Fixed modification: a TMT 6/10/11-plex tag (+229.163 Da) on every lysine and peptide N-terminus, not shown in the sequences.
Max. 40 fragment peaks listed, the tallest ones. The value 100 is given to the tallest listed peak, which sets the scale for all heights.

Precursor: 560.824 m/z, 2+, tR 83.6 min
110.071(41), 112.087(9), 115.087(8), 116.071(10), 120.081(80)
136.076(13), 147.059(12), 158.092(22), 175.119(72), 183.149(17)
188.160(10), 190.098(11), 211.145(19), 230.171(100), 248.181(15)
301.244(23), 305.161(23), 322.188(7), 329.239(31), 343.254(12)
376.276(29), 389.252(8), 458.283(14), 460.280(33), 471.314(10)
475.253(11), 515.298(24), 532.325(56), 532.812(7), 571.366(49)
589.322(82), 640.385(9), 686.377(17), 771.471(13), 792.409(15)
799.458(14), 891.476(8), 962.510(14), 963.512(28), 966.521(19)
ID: VMEPLFR
Match confidence: 0.99
Modified residues: only the fixed ones
Elemental formula: C49[13C]4H86N11[15N]O12S
Calculated monoisotopic mass: 1119.6313 Da
Explained intensity: 65%
Backbone bonds with an ion: 6 of 6
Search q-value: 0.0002
Taxon: Homo sapiens
Precursor neutral mass: 1119.633 Da
Order not shown by the fragments: none
Matched peaks:
  112.087 immonium R-NH3
  120.081 immonium F
  158.092 y1-NH3+
  175.119 y1+
  183.149 PL-CO internal
  211.145 PL internal
  230.171 tag ion
  301.244 a1+
  305.161 y2-NH3+
  322.188 y2+
  329.239 b1+
  460.280 b2+
  515.298 y4-NH3+
  532.325 y4+
  589.322 b3+
  686.377 b4+
  792.409 y6+
  799.458 b5+

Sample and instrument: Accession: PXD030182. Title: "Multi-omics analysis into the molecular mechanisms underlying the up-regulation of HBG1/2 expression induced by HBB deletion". Sample from Homo sapiens. The sample: strain: HUDEP2; material: cells; mixed conditions: wild type and HBB knockout. The peptides result from digestion with trypsin. Fragment spectra were generated by HCD and measured on LTQ Orbitrap.